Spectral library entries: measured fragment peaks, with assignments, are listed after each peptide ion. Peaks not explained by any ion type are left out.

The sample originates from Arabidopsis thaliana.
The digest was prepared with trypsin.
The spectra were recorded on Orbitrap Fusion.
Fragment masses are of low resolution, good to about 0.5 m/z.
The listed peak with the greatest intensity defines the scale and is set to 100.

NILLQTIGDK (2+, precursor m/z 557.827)
200.29	100	a2
228.28	43	b2
319.29	9	y3
341.30	22	b3
432.49	8	y4
533.43	11	y5
549.13	12	p-H2O(2+)
643.47	6	y6-H2O
661.41	21	y6
774.52	43	y7
775.48	17	y7+i
887.60	89	y8
888.61	43	y8+i
968.69	3	b9
1000.71	2	y9
P(correct): 99%

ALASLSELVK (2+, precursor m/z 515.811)
129.26	18	y1-H2O
147.26	18	y1
157.23	91	a2
185.20	69	b2
228.25	39	a3
246.27	14	y2
256.27	12	b3
341.33	9	y3-H2O
359.35	8	y3
488.37	11	y4
506.71	15	p-H2O(2+)
575.46	22	y5
688.48	30	y6
775.53	45	y7
776.58	18	y7+i
828.56	6	y8-H2O
846.54	100	y8
847.57	42	y8+i
P(correct): 99%

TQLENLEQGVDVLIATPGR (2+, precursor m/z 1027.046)
175.24	29	y1
230.21	55	b2
326.23	25	b3-NH3
329.30	100	y3
343.27	25	b3
430.33	59	y4
431.30	17	y4+i
472.29	26	b4
501.40	68	y5
502.40	28	y5+i
569.41	19	b5-NH3
614.42	30	y6
682.47	20	b6-NH3
699.51	34	b6
727.51	32	y7
728.49	20	y7+i
811.57	27	b7-NH3
826.52	29	y8
828.57	27	b7
941.58	42	y9
1018.26	44	p-H2O(2+)
1097.74	62	y11
1098.75	37	y11+i
1208.68	28	y12-NH3
1225.78	34	y12
1226.77	25	y12+i
1227.79	29	b11
1354.78	40	y13
1355.81	38	y13+i
P(correct): 99%

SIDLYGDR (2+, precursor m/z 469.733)
136.18	14	imm. Y
173.14	100	a2
175.16	23	y1
201.18	29	b2
316.16	19	b3
347.21	15	y3
510.29	25	y4
511.28	7	y4+i
623.33	20	y5
624.36	10	y5+i
736.44	6	a7
738.39	81	y6
739.32	30	y6+i
851.42	3	y7
P(correct): 99%